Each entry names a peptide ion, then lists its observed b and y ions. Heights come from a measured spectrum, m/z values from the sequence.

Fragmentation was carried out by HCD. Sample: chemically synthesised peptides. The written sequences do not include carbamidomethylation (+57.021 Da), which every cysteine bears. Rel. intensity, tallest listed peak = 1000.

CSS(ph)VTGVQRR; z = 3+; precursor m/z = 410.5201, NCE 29
    mz:175.119; ab:120; label:y1
    mz:230.143; ab:10; label:y3^2
    mz:248.070; ab:70; label:b2
    mz:279.677; ab:30; label:y4^2
    mz:308.188; ab:250; label:y5^2
    mz:358.712; ab:1000; label:y6^2
    mz:408.246; ab:360; label:y7^2
    mz:459.279; ab:30; label:y3
    mz:491.745; ab:110; label:y8^2
    mz:535.261; ab:30; label:y9^2
    mz:615.369; ab:20; label:y5
    mz:716.416; ab:20; label:y6

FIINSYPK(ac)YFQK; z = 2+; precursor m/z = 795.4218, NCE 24
    mz:147.113; ab:40; label:y1
    mz:261.160; ab:630; label:b2
    mz:275.171; ab:40; label:y2
    mz:374.244; ab:120; label:b3
    mz:422.240; ab:110; label:y3
    mz:426.734; ab:30; label:y6^2
    mz:488.287; ab:80; label:b4
    mz:508.266; ab:20; label:y7^2
    mz:575.319; ab:80; label:b5
    mz:585.303; ab:90; label:y4
    mz:608.803; ab:30; label:y9^2
    mz:665.346; ab:190; label:y10^2
    mz:721.888; ab:10; label:y11^2
    mz:738.382; ab:60; label:b6
    mz:755.409; ab:30; label:y5
    mz:835.435; ab:10; label:b7
    mz:852.461; ab:1000; label:y6
    mz:1005.540; ab:10; label:b8
    mz:1015.525; ab:260; label:y7
    mz:1102.557; ab:280; label:y8
    mz:1168.604; ab:10; label:b9
    mz:1216.600; ab:450; label:y9
    mz:1329.684; ab:300; label:y10

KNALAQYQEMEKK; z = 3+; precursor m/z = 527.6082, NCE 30
    mz:147.113; ab:210; label:y1
    mz:249.655; ab:80; label:b5^2
    mz:268.149; ab:30; label:y4^2
    mz:275.208; ab:460; label:y2
    mz:313.685; ab:70; label:b6^2
    mz:314.182; ab:210; label:b3
    mz:332.670; ab:40; label:y5^2
    mz:395.216; ab:80; label:b7^2
    mz:396.700; ab:110; label:y6^2
    mz:404.250; ab:130; label:y3
    mz:427.266; ab:360; label:b4
    mz:459.246; ab:50; label:b8^2
    mz:478.231; ab:250; label:y7^2
    mz:498.303; ab:390; label:b5
    mz:523.767; ab:60; label:b9^2
    mz:535.291; ab:490; label:y4
    mz:542.261; ab:120; label:y8^2
    mz:577.779; ab:360; label:y9^2
    mz:626.362; ab:1000; label:b6
    mz:634.321; ab:800; label:y10^2
    mz:664.333; ab:960; label:y5
    mz:669.840; ab:570; label:y11^2
    mz:726.861; ab:60; label:y12^2
    mz:789.425; ab:310; label:b7
    mz:792.392; ab:590; label:y6
    mz:917.484; ab:60; label:b8
    mz:955.455; ab:480; label:y7
    mz:1046.526; ab:50; label:b9
    mz:1083.514; ab:60; label:y8
    mz:1154.551; ab:70; label:y9

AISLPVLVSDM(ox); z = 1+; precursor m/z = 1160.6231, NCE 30
    mz:166.053; ab:250; label:y1
    mz:185.128; ab:220; label:b2
    mz:272.160; ab:390; label:b3
    mz:281.080; ab:280; label:y2
    mz:368.112; ab:650; label:y3
    mz:385.245; ab:110; label:b4
    mz:467.181; ab:410; label:y4
    mz:482.297; ab:80; label:b5
    mz:580.265; ab:420; label:y5
    mz:581.366; ab:380; label:b6
    mz:694.450; ab:50; label:b7
    mz:776.386; ab:1000; label:y7
    mz:793.518; ab:70; label:b8
    mz:889.470; ab:80; label:y8

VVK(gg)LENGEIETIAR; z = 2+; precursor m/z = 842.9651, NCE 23
    mz:175.119; ab:50; label:y1
    mz:199.144; ab:50; label:b2
    mz:246.156; ab:90; label:y2
    mz:359.240; ab:50; label:y3
    mz:441.282; ab:310; label:b3
    mz:460.288; ab:90; label:y4
    mz:554.366; ab:170; label:b4
    mz:589.330; ab:140; label:y5
    mz:683.409; ab:100; label:b5
    mz:702.414; ab:100; label:y6
    mz:743.897; ab:1000; label:y12^2
    mz:793.431; ab:160; label:y13^2
    mz:797.452; ab:80; label:b6
    mz:854.473; ab:30; label:b7
    mz:888.479; ab:220; label:y8
    mz:1002.521; ab:280; label:y9
    mz:1096.600; ab:50; label:b9
    mz:1131.564; ab:450; label:y10
    mz:1225.642; ab:50; label:b10
    mz:1244.648; ab:580; label:y11
    mz:1439.774; ab:50; label:b12
    mz:1486.786; ab:70; label:y12
    mz:1510.811; ab:40; label:b13

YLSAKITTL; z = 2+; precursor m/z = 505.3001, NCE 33
    mz:132.102; ab:210; label:y1
    mz:233.150; ab:220; label:y2
    mz:277.155; ab:400; label:b2
    mz:334.197; ab:30; label:y3
    mz:364.187; ab:60; label:b3
    mz:435.224; ab:10; label:b4
    mz:447.281; ab:30; label:y4
    mz:563.319; ab:40; label:b5
    mz:575.376; ab:200; label:y5
    mz:646.413; ab:130; label:y6
    mz:676.403; ab:60; label:b6
    mz:733.445; ab:1000; label:y7
    mz:777.451; ab:60; label:b7
    mz:846.529; ab:130; label:y8
    mz:878.498; ab:30; label:b8

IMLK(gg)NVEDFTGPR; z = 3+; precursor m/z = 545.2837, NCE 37
    mz:175.119; ab:240; label:y1
    mz:245.132; ab:350; label:b2
    mz:272.172; ab:130; label:y2
    mz:329.193; ab:440; label:y3
    mz:358.216; ab:20; label:b3
    mz:430.241; ab:650; label:y4
    mz:577.309; ab:730; label:y5
    mz:600.354; ab:120; label:b4
    mz:638.818; ab:40; label:y10^2
    mz:692.336; ab:1000; label:y6
    mz:695.360; ab:30; label:y11^2
    mz:714.397; ab:60; label:b5
    mz:813.465; ab:90; label:b6
    mz:821.379; ab:700; label:y7
    mz:920.447; ab:270; label:y8
    mz:1034.490; ab:560; label:y9
    mz:1276.628; ab:30; label:y10

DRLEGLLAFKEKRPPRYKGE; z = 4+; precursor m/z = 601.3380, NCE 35
    mz:148.060; ab:300; label:y1
    mz:272.135; ab:40; label:b2
    mz:286.145; ab:20; label:b5^2
    mz:342.687; ab:40; label:b6^2
    mz:399.229; ab:40; label:b7^2
    mz:463.265; ab:100; label:y11^3
    mz:512.288; ab:280; label:y12^3
    mz:514.262; ab:80; label:b4
    mz:519.635; ab:40; label:b13^3
    mz:535.967; ab:260; label:y13^3
    mz:565.825; ab:440; label:y9^2
    mz:571.283; ab:620; label:b5
    mz:573.662; ab:180; label:y14^3
    mz:611.356; ab:40; label:y15^3
    mz:630.346; ab:500; label:y10^2
    mz:636.851; ab:60; label:b11^2
    mz:673.378; ab:40; label:y17^3
    mz:684.367; ab:1000; label:b6
    mz:694.394; ab:600; label:y11^2
    mz:752.431; ab:40; label:b19^3
    mz:767.928; ab:800; label:y12^2
    mz:797.452; ab:260; label:b7
    mz:803.447; ab:940; label:y13^2
    mz:846.447; ab:120; label:y7
    mz:859.989; ab:220; label:y14^2
    mz:868.489; ab:160; label:b8
    mz:1015.557; ab:40; label:b9

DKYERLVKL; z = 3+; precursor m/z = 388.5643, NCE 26
    mz:132.102; ab:270; label:y1
    mz:244.129; ab:80; label:b2
    mz:260.197; ab:250; label:y2
    mz:314.729; ab:40; label:y5^2
    mz:346.672; ab:30; label:b5^2
    mz:379.250; ab:110; label:y6^2
    mz:403.214; ab:70; label:b6^2
    mz:407.193; ab:30; label:b3
    mz:452.748; ab:80; label:b7^2
    mz:460.782; ab:1000; label:y7^2
    mz:516.795; ab:210; label:b8^2
    mz:524.829; ab:70; label:y8^2
    mz:757.493; ab:20; label:y6
    mz:805.420; ab:40; label:b6
    mz:904.489; ab:160; label:b7

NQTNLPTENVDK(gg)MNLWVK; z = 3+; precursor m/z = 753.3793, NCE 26
    mz:147.113; ab:120; label:y1
    mz:243.109; ab:310; label:b2
    mz:246.181; ab:90; label:y2
    mz:344.156; ab:60; label:b3
    mz:432.261; ab:100; label:y3
    mz:458.199; ab:60; label:b4
    mz:571.283; ab:130; label:b5
    mz:623.834; ab:50; label:y9^2
    mz:659.388; ab:120; label:y5
    mz:745.377; ab:140; label:y11^2
    mz:790.428; ab:130; label:y6
    mz:795.901; ab:50; label:y12^2
    mz:844.427; ab:1000; label:y13^2
    mz:900.969; ab:200; label:y14^2
    mz:957.991; ab:100; label:y15^2
    mz:1008.515; ab:320; label:y16^2
    mz:1032.566; ab:70; label:y7
    mz:1147.593; ab:130; label:y8
    mz:1246.661; ab:60; label:y9
    mz:1687.847; ab:40; label:y13

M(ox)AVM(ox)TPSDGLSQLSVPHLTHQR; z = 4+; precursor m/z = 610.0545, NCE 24
    mz:219.080; ab:30; label:b2
    mz:318.148; ab:80; label:b3
    mz:439.246; ab:30; label:y11^3
    mz:444.744; ab:270; label:y7^2
    mz:465.184; ab:50; label:b4
    mz:468.257; ab:190; label:y12^3
    mz:494.278; ab:80; label:y8^2
    mz:505.951; ab:50; label:y13^3
    mz:524.958; ab:20; label:y14^3
    mz:537.794; ab:470; label:y9^2
    mz:541.284; ab:20; label:y4
    mz:566.231; ab:110; label:b5
    mz:594.336; ab:580; label:y10^2
    mz:624.662; ab:100; label:y17^3
    mz:658.365; ab:340; label:y11^2
    mz:701.881; ab:1000; label:y12^2
    mz:750.316; ab:20; label:b7
    mz:758.423; ab:80; label:y13^2
    mz:786.934; ab:130; label:y14^2
    mz:844.447; ab:120; label:y15^2
    mz:865.343; ab:20; label:b8
    mz:887.963; ab:50; label:y16^2
    mz:888.480; ab:190; label:y7
    mz:922.365; ab:320; label:b9
    mz:936.490; ab:30; label:y17^2
    mz:1035.448; ab:70; label:b10

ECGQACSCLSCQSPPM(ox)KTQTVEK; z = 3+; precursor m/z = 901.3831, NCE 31
    mz:147.113; ab:202; label:y1
    mz:276.155; ab:226; label:y2
    mz:290.081; ab:428; label:b2
    mz:375.224; ab:190; label:y3
    mz:475.161; ab:179; label:b4
    mz:476.271; ab:179; label:y4
    mz:539.284; ab:190; label:y9^2
    mz:546.198; ab:155; label:b5
    mz:587.810; ab:893; label:y10^2
    mz:604.330; ab:155; label:y5
    mz:631.326; ab:286; label:y11^2
    mz:705.378; ab:190; label:y6
    mz:775.371; ab:250; label:y13^2
    mz:818.887; ab:524; label:y14^2
    mz:833.473; ab:155; label:y7
    mz:875.429; ab:143; label:y15^2
    mz:955.444; ab:452; label:y16^2
    mz:998.960; ab:714; label:y17^2
    mz:1077.561; ab:179; label:y9
    mz:1078.976; ab:857; label:y18^2
    mz:1114.494; ab:881; label:y19^2
    mz:1174.614; ab:1000; label:y10
    mz:1207.034; ab:405; label:y21^2
    mz:1261.646; ab:202; label:y11
    mz:1549.735; ab:95; label:y13
    mz:1636.767; ab:155; label:y14

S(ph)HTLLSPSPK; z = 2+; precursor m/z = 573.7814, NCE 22
    mz:244.166; ab:660; label:y2
    mz:305.065; ab:780; label:b2
    mz:406.112; ab:260; label:b3
    mz:428.250; ab:410; label:y4
    mz:490.282; ab:220; label:y9^2
    mz:515.282; ab:980; label:y5
    mz:519.196; ab:330; label:b4
    mz:628.366; ab:680; label:y6
    mz:632.280; ab:660; label:b5
    mz:719.312; ab:110; label:b6
    mz:741.451; ab:600; label:y7
    mz:842.498; ab:1000; label:y8
    mz:903.397; ab:200; label:b8

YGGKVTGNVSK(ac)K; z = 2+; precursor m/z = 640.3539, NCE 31
    mz:147.113; ab:160; label:y1
    mz:221.092; ab:80; label:b2
    mz:278.114; ab:70; label:b3
    mz:317.218; ab:240; label:y2
    mz:404.250; ab:290; label:y3
    mz:406.208; ab:310; label:b4
    mz:501.801; ab:120; label:y9^2
    mz:503.319; ab:60; label:y4
    mz:505.277; ab:400; label:b5
    mz:530.311; ab:230; label:y10^2
    mz:558.822; ab:350; label:y11^2
    mz:606.325; ab:120; label:b6
    mz:617.362; ab:60; label:y5
    mz:663.346; ab:20; label:b7
    mz:674.383; ab:350; label:y6
    mz:775.431; ab:1000; label:y7
    mz:777.389; ab:80; label:b8
    mz:874.499; ab:730; label:y8
    mz:876.457; ab:130; label:b9
    mz:963.489; ab:90; label:b10
    mz:1059.616; ab:40; label:y10
    mz:1116.637; ab:60; label:y11
    mz:1133.595; ab:80; label:b11